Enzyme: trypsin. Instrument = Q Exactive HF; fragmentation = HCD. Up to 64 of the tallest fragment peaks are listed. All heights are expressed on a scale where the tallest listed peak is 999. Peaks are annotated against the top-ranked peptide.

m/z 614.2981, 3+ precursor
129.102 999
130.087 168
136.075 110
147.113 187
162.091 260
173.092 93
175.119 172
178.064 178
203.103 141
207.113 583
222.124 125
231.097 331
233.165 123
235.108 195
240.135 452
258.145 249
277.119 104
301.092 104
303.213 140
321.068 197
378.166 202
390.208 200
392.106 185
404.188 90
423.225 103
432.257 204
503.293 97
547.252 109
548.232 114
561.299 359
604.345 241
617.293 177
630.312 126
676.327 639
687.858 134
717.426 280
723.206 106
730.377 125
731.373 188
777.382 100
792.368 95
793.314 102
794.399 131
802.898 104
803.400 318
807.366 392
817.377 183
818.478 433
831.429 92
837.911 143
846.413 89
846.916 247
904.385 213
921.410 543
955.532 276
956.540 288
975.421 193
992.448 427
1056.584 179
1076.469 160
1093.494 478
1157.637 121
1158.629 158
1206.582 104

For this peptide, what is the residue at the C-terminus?
Lysine [K].

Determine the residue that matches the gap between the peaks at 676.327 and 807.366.
The residue matching the gap of 131.039 is methionine (M), residue mass 131.040.

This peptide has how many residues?
Residue count: 15.

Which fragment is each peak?
* 129.102 = y1-H2O+
* 130.087 = y1-NH3+
* 147.113 = y1+
* 173.092 = int. TA
* 203.103 = int. TE-CO
* 231.097 = int. TE
* 240.135 = b2-H2O+
* 258.145 = b2+
* 277.119 = int. EF
* 303.213 = y2+
* 378.166 = int. TEF
* 404.188 = y6++
* 432.257 = y3+
* 547.252 = y9++
* 561.299 = y4+
* 617.293 = b5-H2O+
* 676.327 = y5+
* 730.377 = b6-H2O+
* 792.368 = y13++
* 807.366 = y6+
* 831.429 = b7-H2O+
* 904.385 = y7-NH3+
* 921.410 = y7+
* 975.421 = y8-NH3+
* 992.448 = y8+
* 1076.469 = y9-NH3+
* 1093.494 = y9+
* 1206.582 = y10+

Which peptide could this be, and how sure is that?
EKTEFLTANMDEERK, probability 99%

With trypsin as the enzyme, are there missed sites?
Missed sites: 2, after K2 and R14.

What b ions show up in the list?
b2.

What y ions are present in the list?
y1, y2, y3, y4, y5, y6, y7, y8, y9, y10 and y13.

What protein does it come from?
Acrosin (CFI, A0A452SIH6, Ursus americanus), residues 298 to 312; the same sequence is also encoded elsewhere (other genes: 1).